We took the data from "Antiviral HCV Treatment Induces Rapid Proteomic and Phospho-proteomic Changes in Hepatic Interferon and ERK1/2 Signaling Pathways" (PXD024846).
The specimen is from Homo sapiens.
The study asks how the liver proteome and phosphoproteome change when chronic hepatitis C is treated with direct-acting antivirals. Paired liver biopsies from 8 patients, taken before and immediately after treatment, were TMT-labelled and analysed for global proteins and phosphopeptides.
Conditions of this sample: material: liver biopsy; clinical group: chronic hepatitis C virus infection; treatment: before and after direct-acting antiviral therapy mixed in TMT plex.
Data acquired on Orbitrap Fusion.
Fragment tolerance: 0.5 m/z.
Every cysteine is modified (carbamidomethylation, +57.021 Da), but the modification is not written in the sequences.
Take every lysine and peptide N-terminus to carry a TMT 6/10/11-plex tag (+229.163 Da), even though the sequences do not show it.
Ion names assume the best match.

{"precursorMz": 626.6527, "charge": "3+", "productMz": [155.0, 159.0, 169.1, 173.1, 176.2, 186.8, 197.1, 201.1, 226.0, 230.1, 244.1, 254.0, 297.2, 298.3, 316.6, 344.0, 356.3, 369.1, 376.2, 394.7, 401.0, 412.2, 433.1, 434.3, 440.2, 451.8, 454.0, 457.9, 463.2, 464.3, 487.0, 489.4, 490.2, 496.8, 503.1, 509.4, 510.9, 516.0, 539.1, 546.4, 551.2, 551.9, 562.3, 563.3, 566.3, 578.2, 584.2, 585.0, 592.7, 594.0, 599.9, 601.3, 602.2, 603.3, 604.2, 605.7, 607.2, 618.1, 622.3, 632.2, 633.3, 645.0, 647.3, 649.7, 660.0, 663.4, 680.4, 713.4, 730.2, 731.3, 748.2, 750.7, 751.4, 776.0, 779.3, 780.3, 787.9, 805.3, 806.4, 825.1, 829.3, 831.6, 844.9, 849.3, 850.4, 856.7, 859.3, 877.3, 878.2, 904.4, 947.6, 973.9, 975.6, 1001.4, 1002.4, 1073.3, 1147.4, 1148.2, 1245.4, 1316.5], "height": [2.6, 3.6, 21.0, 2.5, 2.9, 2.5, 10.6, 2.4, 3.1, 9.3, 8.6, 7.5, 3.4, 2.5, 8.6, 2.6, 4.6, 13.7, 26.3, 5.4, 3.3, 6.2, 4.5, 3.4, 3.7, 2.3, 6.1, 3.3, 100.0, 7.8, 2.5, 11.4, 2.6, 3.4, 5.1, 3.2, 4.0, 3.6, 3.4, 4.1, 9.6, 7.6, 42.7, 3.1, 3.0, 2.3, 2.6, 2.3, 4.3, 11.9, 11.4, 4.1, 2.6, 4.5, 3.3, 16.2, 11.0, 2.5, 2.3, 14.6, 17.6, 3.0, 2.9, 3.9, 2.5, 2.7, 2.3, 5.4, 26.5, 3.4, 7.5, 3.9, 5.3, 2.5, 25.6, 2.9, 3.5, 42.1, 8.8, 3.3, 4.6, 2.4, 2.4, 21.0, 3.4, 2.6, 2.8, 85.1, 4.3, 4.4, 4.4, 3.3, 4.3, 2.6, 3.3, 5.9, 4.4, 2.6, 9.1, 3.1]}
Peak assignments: y2 463.2, b5 877.3, y3 562.3, y6 805.3, b4 730.2, y1 376.2, b5-H3PO4 779.3, a5 849.3, y4 633.3, b4-H3PO4 632.2, p-H3PO4³⁺ 594.0, b9 1245.4, y6 13C 806.4, b4-H3PO4²⁺ 316.6, y2 13C 464.3, b7 1073.3, b3-H3PO4 503.1, y7 904.4, b5 13C 878.2, b3 601.3, b4 13C 731.3, b10 1316.5, y3 13C 563.3, b5-H3PO4 13C 780.3, b5-H2O 859.3, y8 1001.4
Assignment: GS[Phospho]FEFPVGDAVSK (confident)
PTMs: phosphorylation on S2; Molecular formula: C77[13C]8H131N16[15N]2O27P; Bond coverage: 9 of 12